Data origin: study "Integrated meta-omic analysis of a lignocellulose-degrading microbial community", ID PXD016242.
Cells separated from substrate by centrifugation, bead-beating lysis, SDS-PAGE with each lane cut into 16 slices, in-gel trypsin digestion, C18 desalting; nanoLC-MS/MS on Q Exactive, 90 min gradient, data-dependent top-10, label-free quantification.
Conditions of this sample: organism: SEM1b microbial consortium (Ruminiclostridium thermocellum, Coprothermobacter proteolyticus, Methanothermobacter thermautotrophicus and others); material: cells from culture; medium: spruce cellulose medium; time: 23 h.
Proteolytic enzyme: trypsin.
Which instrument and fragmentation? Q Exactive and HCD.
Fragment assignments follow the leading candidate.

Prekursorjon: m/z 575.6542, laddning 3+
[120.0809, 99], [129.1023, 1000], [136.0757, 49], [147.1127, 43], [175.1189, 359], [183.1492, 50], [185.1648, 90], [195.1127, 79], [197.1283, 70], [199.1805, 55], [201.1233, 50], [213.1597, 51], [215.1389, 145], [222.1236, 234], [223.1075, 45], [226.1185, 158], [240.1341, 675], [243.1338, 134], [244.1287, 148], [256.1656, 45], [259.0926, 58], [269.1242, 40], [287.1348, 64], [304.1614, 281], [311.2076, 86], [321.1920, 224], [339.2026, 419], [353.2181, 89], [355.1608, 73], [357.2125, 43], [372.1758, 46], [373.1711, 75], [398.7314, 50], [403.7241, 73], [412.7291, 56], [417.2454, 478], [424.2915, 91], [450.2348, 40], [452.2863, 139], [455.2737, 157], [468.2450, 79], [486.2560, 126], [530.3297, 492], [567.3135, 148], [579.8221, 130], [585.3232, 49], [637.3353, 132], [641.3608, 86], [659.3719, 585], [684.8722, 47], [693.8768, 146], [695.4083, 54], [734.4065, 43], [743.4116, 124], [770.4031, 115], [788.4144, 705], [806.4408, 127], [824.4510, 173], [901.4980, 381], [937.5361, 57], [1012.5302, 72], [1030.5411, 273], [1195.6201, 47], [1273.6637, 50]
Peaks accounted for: 175.1189 (y1), 304.1614 (y2), 417.2454 (y3), 530.3297 (y4), 659.3719 (y5), 788.4144 (y6), 901.4980 (y7), 1030.5411 (y8), 579.8221 (y9(2+)), 1273.6637 (y10), 637.3353 (y10(2+)), 693.8768 (y11(2+)), 743.4116 (y12(2+)), 240.1341 (b2), 339.2026 (b3), 452.2863 (b4), 567.3135 (b5), 695.4083 (b6), 824.4510 (b7), 412.7291 (b7(2+)), 937.5361 (b8), 1195.6201 (b10), 287.1348 (y2-NH3), 641.3608 (y5-H2O), 770.4031 (y6-H2O), 1012.5302 (y8-H2O), 684.8722 (y11-H2O(2+)), 734.4065 (y12-H2O(2+)), 222.1236 (b2-H2O), 223.1075 (b2-NH3), 321.1920 (b3-H2O), 806.4408 (b7-H2O), 403.7241 (b7-H2O(2+)), 311.2076 (a3), 424.2915 (a4), 185.1648 (VL-CO internal), 213.1597 (VL internal), 215.1389 (EI-CO internal), 243.1338 (EI internal), 244.1287 (DK internal), 259.0926 (EE internal), 355.1608 (DKE-H2O internal), 357.2125 (LDK internal), 372.1758 (EIE internal), 373.1711 (DKE internal), 486.2560 (LDKE internal)
Candidate peptides: {"(-17.03)-QKVLDKEIEELIER": "almost certain, 99%"}
Mods: cyclisation to pyroglutamate on the N-terminus | Theoretical neutral mass: 1723.9356 Da | Error: +3.0 ppm | Bonds covered: 12 of 13 | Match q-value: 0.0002 | Organism: Acetivibrio thermocellus | Measured neutral mass: 1723.941 Da | Order not shown by the fragments: Q1-K2